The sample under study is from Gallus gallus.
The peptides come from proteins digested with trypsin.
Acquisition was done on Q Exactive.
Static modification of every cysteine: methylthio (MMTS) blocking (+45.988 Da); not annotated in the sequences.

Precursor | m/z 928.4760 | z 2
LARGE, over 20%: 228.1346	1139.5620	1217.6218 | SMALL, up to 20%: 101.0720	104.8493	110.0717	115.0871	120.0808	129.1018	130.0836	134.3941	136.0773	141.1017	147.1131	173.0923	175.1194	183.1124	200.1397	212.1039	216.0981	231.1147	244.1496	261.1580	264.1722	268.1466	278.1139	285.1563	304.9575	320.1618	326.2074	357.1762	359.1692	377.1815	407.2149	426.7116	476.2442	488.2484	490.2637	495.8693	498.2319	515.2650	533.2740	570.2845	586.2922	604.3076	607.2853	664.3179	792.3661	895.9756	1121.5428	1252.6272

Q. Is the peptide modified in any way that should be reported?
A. No.

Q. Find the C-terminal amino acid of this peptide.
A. K, lysine.

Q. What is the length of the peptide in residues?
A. A total of 17 residues.

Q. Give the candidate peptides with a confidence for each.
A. NLGFTAIPLHGQMSQNK
Confidence: 99%

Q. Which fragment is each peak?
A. 1139.56 y10 | 228.13 b2 | 200.14 a2 | 792.37 y7 | 285.16 b3 | 1121.54 y10-H2O | 120.08 F immonium | 570.28 y10++ | 110.07 H immonium | 1252.63 y11 | 147.11 y1 | 586.29 b6-H2O | 129.10 y1-H2O | 216.10 internal-SQ | 476.24 y4 | 604.31 b6 | 607.29 y5 | 377.18 internal-GFTA | 101.07 Q immonium | 261.16 y2 | 533.27 b5 | 515.27 b5-H2O | 173.09 internal-TA | 320.16 internal-FTA

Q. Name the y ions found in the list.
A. y1, y2, y4, y5, y7, y10 and y11.

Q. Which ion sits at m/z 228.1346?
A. The peak at m/z 228.1346 is b2: the first 2 residues (NL), charge 1+.